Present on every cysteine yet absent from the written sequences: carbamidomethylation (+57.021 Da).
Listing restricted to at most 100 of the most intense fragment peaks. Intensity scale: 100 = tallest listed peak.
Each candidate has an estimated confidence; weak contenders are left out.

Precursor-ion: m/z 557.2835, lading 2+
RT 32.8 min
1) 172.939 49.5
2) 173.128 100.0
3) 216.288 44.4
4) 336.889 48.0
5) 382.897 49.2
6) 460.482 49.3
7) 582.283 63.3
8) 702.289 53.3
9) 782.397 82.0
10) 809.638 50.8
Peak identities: a2 = 173.128; y7 = 782.397; y5 = 582.283
Peptide candidates:
1) VTMSIASNYK (confidence 60%)
Precursor neutral mass: 1112.552 Da

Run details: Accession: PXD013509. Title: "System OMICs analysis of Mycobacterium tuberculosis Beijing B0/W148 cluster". The sample was obtained from Mycobacterium tuberculosis. The digesting enzyme was trypsin. MS/MS acquired on Q Exactive.